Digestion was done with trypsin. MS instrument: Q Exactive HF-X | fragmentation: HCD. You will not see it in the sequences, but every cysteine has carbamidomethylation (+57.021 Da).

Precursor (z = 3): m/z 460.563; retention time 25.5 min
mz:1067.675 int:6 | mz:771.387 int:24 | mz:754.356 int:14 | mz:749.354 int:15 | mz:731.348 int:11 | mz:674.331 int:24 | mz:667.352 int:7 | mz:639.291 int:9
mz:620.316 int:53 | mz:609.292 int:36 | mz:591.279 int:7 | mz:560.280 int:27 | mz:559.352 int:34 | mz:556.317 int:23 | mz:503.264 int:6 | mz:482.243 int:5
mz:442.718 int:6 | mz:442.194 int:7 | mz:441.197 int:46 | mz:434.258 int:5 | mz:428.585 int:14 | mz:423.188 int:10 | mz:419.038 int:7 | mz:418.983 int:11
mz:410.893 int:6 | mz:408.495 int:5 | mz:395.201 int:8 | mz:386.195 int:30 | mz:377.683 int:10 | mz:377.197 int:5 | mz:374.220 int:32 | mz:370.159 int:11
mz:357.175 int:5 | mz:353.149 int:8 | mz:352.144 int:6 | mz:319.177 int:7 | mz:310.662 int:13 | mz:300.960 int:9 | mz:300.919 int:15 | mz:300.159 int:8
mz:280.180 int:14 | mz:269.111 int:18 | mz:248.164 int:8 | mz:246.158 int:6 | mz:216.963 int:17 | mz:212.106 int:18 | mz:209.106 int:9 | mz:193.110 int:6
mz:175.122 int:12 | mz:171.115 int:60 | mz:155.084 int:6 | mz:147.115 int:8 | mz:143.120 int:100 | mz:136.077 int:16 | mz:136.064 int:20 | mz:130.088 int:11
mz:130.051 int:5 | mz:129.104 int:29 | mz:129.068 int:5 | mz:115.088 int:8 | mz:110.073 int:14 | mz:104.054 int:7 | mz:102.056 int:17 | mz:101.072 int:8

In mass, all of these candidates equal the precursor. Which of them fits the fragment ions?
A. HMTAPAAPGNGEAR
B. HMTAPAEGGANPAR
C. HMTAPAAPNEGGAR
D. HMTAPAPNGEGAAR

Choose D, HMTAPAPNGEGAAR. b and y ions matched: 8 for A, 8 for B, 8 for C and 12 for D.

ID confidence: 99%
Peak identities: imm E at 102.056; imm M at 104.054; imm H at 110.073; y1 at 175.122; y2 at 246.158; b2 at 269.111; b3-H2O at 352.144; b3 at 370.159; y4 at 374.220; y8-H2O²⁺ at 377.197; y8-NH3²⁺ at 377.683; y8²⁺ at 386.195; b4-H2O at 423.188; b4 at 441.197; y5 at 503.264; y6 at 560.280; b6-H2O at 591.279; b6 at 609.292; y7 at 674.331; y8-NH3 at 754.356; y8 at 771.387